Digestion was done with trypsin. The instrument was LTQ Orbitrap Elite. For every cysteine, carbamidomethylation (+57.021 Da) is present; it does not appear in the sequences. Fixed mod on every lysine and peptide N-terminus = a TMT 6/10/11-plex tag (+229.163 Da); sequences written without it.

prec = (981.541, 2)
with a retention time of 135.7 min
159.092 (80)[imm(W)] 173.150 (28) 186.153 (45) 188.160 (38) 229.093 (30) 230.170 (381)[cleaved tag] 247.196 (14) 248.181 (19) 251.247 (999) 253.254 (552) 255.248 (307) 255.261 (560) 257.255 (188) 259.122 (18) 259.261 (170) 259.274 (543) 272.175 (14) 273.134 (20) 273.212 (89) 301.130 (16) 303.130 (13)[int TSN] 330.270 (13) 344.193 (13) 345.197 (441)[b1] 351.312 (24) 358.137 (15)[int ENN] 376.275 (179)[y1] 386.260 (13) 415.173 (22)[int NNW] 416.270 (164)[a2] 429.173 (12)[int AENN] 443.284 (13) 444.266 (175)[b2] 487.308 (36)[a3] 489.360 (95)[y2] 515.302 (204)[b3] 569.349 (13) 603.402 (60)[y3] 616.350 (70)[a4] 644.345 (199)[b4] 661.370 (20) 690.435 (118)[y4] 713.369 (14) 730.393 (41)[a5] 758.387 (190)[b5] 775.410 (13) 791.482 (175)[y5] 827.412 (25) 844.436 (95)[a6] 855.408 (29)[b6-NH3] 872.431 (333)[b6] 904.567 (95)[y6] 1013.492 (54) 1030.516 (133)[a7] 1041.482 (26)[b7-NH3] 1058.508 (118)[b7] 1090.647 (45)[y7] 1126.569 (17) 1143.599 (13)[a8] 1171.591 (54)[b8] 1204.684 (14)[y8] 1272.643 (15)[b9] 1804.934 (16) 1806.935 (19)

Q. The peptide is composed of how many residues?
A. Length: 13 residues.

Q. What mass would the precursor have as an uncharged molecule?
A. The neutral mass is 1961.067 Da, from (m/z − 1.00728) × 2.

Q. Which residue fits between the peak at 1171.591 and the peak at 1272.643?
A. Observed difference: 101.052. Matching residue: threonine (T). Residue mass: 101.048.

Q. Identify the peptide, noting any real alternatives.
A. DVAENNWITSNLK
Confidence: confident
Competing matches: none

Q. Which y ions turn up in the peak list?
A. y1, y2, y3, y4, y5, y6, y7 and y8.